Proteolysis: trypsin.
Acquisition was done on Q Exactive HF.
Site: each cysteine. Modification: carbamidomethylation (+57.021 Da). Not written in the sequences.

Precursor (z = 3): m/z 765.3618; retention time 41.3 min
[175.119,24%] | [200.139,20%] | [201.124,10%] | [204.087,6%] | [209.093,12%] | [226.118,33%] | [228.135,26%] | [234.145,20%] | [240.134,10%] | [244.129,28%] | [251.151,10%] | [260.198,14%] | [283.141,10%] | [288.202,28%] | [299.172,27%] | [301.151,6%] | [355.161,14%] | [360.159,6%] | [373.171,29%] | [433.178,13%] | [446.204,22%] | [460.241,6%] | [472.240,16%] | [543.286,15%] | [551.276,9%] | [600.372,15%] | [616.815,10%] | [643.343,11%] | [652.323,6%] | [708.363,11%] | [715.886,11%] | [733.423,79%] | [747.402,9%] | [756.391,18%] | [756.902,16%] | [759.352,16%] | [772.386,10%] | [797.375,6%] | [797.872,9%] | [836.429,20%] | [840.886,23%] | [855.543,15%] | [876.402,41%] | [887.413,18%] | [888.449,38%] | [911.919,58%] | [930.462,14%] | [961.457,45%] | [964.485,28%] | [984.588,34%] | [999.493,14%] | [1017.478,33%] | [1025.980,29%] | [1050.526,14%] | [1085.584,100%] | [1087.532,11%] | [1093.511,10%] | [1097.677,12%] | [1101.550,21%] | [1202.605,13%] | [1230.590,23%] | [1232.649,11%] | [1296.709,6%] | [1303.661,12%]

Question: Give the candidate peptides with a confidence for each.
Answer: {"DKEVAASFDETHQQYQELR": "99%"}

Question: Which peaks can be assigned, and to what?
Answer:
- y1, 175.12
- b2-H2O, 226.12
- b2, 244.13
- y2, 288.20
- b3-H2O, 355.16
- b3, 373.17
- b4, 472.24
- y8(2+), 551.28
- y5, 708.36
- p-H2O(3+), 759.35
- y12(2+), 797.38
- y12(2+) 13C, 797.87
- y6, 836.43
- y13(2+), 840.89
- y14(2+), 876.40
- y15(2+), 911.92
- y16(2+), 961.46
- y7, 964.49
- y17-NH3(2+), 1017.48
- y17(2+), 1025.98
- y8, 1101.55
- y9, 1202.61

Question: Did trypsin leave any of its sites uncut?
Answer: missed=1; after K2.

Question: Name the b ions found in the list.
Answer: b2, b3 and b4.